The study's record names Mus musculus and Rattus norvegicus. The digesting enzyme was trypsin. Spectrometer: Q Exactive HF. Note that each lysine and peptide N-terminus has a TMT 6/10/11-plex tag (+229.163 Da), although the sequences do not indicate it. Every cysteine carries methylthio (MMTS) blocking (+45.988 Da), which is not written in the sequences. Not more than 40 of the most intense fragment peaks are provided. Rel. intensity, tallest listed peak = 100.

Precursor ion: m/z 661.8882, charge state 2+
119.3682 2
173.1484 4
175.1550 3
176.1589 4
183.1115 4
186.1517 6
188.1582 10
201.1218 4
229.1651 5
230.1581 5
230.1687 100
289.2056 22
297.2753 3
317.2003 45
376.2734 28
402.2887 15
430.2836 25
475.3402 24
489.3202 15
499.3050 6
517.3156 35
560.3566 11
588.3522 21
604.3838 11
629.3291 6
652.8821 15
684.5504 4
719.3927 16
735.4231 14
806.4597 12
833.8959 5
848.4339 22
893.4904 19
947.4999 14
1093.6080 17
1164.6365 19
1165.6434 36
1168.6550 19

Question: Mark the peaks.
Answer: 183.1115 -> internal LS-H2O, 201.1218 -> internal LS, 230.1687 -> whole tag, 289.2056 -> a1, 317.2003 -> b1, 376.2734 -> y1, 402.2887 -> a2, 430.2836 -> b2, 475.3402 -> y2, 489.3202 -> a3, 499.3050 -> b3-H2O, 517.3156 -> b3, 560.3566 -> a4, 588.3522 -> b4, 604.3838 -> y3, 652.8821 -> precursor-H2O++, 719.3927 -> b5, 735.4231 -> y4, 806.4597 -> y5, 848.4339 -> b6, 893.4904 -> y6, 947.4999 -> b7

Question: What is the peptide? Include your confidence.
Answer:
- SLSAMEVK - 0.99

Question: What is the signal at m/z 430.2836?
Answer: The annotation at m/z 430.2836 is b2, which stands for the first 2 residues (SL), charge 1+.

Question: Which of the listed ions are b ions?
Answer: b1, b2, b3, b4, b5, b6 and b7.

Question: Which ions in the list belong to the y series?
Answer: y1, y2, y3, y4, y5 and y6.